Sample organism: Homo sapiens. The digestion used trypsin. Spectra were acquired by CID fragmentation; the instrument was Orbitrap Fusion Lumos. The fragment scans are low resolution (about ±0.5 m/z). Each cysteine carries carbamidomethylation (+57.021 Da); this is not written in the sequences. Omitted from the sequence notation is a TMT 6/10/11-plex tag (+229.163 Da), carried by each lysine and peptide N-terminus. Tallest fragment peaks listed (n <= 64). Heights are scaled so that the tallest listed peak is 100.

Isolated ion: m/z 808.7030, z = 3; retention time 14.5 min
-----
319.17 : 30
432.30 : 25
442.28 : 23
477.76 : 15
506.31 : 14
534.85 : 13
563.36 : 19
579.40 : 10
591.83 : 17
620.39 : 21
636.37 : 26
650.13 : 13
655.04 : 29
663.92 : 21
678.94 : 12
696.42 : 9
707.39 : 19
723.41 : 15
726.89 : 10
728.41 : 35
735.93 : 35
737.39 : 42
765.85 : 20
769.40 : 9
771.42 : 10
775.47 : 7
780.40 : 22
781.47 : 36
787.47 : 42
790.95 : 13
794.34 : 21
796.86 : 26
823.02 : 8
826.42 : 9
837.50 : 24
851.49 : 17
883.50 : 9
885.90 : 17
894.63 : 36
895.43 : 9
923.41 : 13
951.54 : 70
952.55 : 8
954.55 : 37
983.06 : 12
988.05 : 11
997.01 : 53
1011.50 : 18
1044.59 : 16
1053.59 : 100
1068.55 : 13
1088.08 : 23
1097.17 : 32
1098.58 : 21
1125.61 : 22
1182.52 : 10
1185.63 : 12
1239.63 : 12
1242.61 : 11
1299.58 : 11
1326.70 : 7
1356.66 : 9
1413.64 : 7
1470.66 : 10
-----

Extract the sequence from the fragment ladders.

Neutral mass 2423.087 Da (precursor m/z 808.7030, 3+).

y-ion series, C-terminus onward, starting at 19.018 (water plus a proton):
y ion 319.17: +300.15 = maybe H + Y, or N + W; order not shown
y ion 432.30: +113.13 = L/I
y ion 579.40: +147.10 = F
y ion 636.37: +56.97 = G
y ion 723.41: +87.04 = S
y ion 780.40: +56.99 = G
y ion 837.50: +57.10 = G
y ion 894.63: +57.13 = G
y ion 951.54: +56.91 = G
y ion 1098.58: +147.04 = maybe F, or M(+15.99)
y ion 1185.63: +87.05 = S
y ion 1242.61: +56.98 = G
y ion 1299.58: +56.97 = G
y ion 1356.66: +57.08 = G
y ion 1413.64: +56.98 = G
y ion 1470.66: +57.02 = G
Subtract the last y ion from the whole peptide (MH+): 953.43 = an open gap

b ladder (N-terminus first), start = proton (1.007):
b ion 769.40: +768.39 = an open gap
b ion 826.42: +57.02 = G
b ion 883.50: +57.08 = G
b ion 954.55: +71.05 = A
b ion 1011.50: +56.95 = G
b ion 1068.55: +57.05 = G
b ion 1125.61: +57.06 = G
b ion 1182.52: +56.91 = G
b ion 1239.63: +57.11 = G
b ion 1326.70: +87.07 = S

Together the steps give <768.39>GGAGGGGGS<147.04>GGGGSGFL<300.15>, with each open stretch written as its mass. Any L could be I.

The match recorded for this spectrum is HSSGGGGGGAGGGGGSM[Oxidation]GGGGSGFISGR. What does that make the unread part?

Gap 768.39 -> [TMT6plex]-HSSGGGG (768.372)
Gap 147.04 -> M[Oxidation] (147.035)
Gap 300.15 -> SGR (300.155)
Its calculated mass is 2423.084 Da, and the precursor gives 2423.087.

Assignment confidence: very strong
Peak annotations: 1053.59 = b25++, 951.54 = y11+, 997.01 = b24++, 737.39 = b17++, 954.55 = b10+, 894.63 = y10+, 728.41 = b17-H2O++, 735.93 = y18++, 1097.17 = b26++, 319.17 = y3+, 655.04 = b16-H2O++, 636.37 = y6+, 432.30 = y4+, 837.50 = y9+, 442.28 = b9++, 1088.08 = b26-H2O++, 1125.61 = b13+, 780.40 = y8+, 1098.58 = y12+, 620.39 = b15++, 794.34 = b19++, 663.92 = b16++, 765.85 = b18++, 707.39 = y17++, 563.36 = b13++, 1011.50 = b11+, 851.49 = b21++, 591.83 = b14++, 1044.59 = b25-H2O++, 723.41 = y7+, 477.76 = b10++, 506.31 = b11++, 1068.55 = b12+, 534.85 = b12++, 923.41 = b23++, 790.95 = y20-H2O++, 678.94 = y16++, 1185.63 = y13+, 1239.63 = b15+, 988.05 = b24-H2O++, 1299.58 = y15+, 1242.61 = y14+, 579.40 = y5+, 771.42 = y19++, 1182.52 = b14+, 1470.66 = y18+, 726.89 = y18-H2O++, 883.50 = b9+, 1356.66 = y16+, 895.43 = y10+ M+1, 769.40 = b7+, 826.42 = b8+, 823.02 = b20++, 952.55 = y11+ M+1, 1326.70 = b16+, 1413.64 = y17+